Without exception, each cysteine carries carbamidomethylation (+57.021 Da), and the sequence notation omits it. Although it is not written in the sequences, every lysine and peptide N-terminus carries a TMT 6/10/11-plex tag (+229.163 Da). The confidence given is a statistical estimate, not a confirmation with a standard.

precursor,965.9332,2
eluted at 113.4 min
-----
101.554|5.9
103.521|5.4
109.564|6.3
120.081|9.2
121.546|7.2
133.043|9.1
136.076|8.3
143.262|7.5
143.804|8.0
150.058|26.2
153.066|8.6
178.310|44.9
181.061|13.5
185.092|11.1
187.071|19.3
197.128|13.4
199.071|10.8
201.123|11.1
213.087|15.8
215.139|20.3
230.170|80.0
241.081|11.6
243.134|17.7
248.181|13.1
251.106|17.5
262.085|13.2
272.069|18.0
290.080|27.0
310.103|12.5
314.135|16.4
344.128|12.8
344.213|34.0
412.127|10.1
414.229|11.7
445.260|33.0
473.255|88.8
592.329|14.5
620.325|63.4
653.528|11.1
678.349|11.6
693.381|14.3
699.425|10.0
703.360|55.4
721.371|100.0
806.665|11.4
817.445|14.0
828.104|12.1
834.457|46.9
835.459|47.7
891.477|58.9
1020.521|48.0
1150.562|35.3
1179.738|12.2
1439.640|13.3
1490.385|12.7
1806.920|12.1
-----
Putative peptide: NEFTLGEECELETM
Estimated confidence: 99%
PTMs: only the fixed ones | Precursor error: -1.1 ppm | Bond coverage: 9 of 13 | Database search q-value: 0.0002 | Protein: Fatty acid-binding protein, liver (Fabp1, P12710) | Residues: 61-74 | Species: Mus musculus | Precursor neutral mass: 1929.852 Da | Stretches of unproven order: E8-E12
Peak assignments: imm(F) at 120.081, imm(C(cam)) at 133.043, y(1) at 150.058, internal GE at 187.071, internal TL-H2O at 197.128, internal TL at 215.139, cleaved tag at 230.170, internal EL at 243.134, y(2) at 251.106, internal EC-CO at 262.085, internal EC-H2O at 272.069, internal EC at 290.080, b(1) at 344.213, a(2) at 445.260, b(2) at 473.255, a(3) at 592.329, b(3) at 620.325, a(4) at 693.381, b(4)-H2O at 703.360, b(4) at 721.371, b(5) at 834.457, b(5)+i at 835.459, b(6) at 891.477, b(7) at 1020.521

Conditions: Origin (species): Mus musculus. Experimental condition: material: jejunal tissue. Proteolytic enzyme: trypsin. How were the spectra acquired? On Orbitrap Fusion Lumos, using HCD.